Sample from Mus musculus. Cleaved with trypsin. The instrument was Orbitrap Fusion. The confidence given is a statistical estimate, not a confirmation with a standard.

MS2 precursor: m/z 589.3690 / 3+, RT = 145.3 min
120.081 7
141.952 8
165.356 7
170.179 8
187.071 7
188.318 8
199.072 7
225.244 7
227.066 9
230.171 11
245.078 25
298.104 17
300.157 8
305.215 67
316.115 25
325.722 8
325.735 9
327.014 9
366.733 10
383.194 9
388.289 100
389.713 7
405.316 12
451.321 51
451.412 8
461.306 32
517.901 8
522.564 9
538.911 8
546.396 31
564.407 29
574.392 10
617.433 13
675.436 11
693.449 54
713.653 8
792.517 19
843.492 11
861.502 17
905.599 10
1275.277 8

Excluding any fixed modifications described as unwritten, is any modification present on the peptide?
Yes, namely a TMTpro tag on K5 and a TMTpro tag on K10.

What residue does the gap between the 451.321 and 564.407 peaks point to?
Observed 113.086, residue mass 113.084, matched to leucine or isoleucine (L/I).

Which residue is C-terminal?
K = lysine.

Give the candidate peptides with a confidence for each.
EDALK(tmtpro)LVELK(tmtpro), high, 99%

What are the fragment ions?
b2-H2O at 227.066 | b2 at 245.078 | b3-H2O at 298.104 | internal DAL at 300.157 | whole tag at 305.215 | b3 at 316.115 | y1 at 451.321 | y2-H2O at 546.396 | y2 at 564.407 | internal ALK(tmtpro) at 617.433 | y3-H2O at 675.436 | y3 at 693.449 | y4 at 792.517 | b5-H2O at 843.492 | b5 at 861.502 | y5 at 905.599

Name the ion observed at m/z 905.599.
The m/z 905.599 peak is y5, meaning the last 5 residues (LVELK), charge 1+.

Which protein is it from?
Pyruvate dehydrogenase protein X component, mitochondrial (Pdhx, Q8BKZ9), residues 214 to 223.

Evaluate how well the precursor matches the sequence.
The theoretical value, m/z 589.3688, yields a relative error of +0.3 ppm.